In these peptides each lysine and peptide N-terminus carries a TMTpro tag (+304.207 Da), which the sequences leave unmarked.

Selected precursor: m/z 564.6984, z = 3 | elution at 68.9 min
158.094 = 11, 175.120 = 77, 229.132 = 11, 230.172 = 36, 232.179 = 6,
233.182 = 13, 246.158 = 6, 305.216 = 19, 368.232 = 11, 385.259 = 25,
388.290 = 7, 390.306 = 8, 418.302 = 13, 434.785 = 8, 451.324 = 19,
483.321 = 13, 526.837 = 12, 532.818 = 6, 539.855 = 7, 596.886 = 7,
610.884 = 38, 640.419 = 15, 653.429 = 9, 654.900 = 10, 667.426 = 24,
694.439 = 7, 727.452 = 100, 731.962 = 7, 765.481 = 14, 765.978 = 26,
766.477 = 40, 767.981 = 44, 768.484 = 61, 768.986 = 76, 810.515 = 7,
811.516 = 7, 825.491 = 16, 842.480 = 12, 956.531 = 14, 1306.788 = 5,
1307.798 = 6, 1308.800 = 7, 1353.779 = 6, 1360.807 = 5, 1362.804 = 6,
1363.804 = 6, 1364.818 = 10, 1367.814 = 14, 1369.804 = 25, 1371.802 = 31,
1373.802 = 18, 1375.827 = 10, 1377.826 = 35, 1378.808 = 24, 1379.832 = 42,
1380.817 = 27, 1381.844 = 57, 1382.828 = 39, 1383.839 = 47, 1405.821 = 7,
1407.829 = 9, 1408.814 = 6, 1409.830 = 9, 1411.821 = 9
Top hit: LKDSPALIAR 99%
Calculated mass: 1691.0591 Da | Explained intensity: 28% | Backbone bonds with an ion: 8 of 9 | Organism: Mus musculus | Order not fixed by the main ion series: P5-A6
Peaks accounted for: 158.09 (y1-NH3) | 175.12 (y1) | 229.13 (y2-NH3) | 246.16 (y2) | 305.22 (whole tag) | 390.31 (a1) | 418.30 (b1) | 483.32 (b3++) | 526.84 (b4++) | 610.88 (b6++) | 640.42 (y6) | 667.43 (b7++) | 727.45 (y7) | 842.48 (y8)

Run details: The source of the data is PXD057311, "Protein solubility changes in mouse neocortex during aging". Organism of origin: Mus musculus. The study examines how protein solubility changes in mouse neocortex during aging, profiling the insoluble proteome (insolubilome) as a readout of proteostasis. Neocortex tissue fractions from mice of different ages were labelled with 18-plex TMT, pooled and fractionated, so every run contains all conditions. Experimental condition: run type: fraction series; material: neocortex; fraction: basic pH fraction 20. Digestion protease: trypsin. Acquisition: HCD on Orbitrap Exploris 480.